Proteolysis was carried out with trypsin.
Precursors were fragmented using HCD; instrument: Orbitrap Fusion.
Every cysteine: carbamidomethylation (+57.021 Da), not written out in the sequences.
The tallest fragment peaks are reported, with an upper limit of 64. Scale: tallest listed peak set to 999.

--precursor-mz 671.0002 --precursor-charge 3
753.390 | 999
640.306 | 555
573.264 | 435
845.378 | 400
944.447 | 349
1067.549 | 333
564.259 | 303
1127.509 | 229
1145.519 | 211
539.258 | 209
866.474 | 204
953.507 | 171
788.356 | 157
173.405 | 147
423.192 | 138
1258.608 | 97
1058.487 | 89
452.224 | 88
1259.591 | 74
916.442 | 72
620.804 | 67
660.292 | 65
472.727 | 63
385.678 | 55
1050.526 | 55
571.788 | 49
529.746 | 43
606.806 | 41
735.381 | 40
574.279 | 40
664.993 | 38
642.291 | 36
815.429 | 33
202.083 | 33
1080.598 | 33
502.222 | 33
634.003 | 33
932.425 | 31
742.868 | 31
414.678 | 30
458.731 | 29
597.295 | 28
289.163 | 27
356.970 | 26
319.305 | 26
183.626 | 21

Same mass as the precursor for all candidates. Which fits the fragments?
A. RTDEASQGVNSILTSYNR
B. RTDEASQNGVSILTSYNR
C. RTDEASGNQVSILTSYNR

Choice A (RTDEASQGVNSILTSYNR).

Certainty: 99%
Ion assignments: 289.163 = y2; 452.224 = y3; 539.258 = y4; 640.306 = y5; 753.390 = y6; 866.474 = y7; 953.507 = y8; 1067.549 = y9; 502.222 = b4; 573.264 = b5; 660.292 = b6; 788.356 = b7; 845.378 = b8; 423.192 = b8++; 944.447 = b9; 472.727 = b9++; 1058.487 = b10; 529.746 = b10++; 1145.519 = b11; 1258.608 = b12; 735.381 = y6-H2O; 1050.526 = y9-NH3; 642.291 = b6-H2O; 385.678 = b7-H2O++; 414.678 = b8-NH3++; 1127.509 = b11-H2O; 564.259 = b11-H2O++; 620.804 = b12-H2O++; 664.993 = precursor-H2O+++; 202.083 = int. NS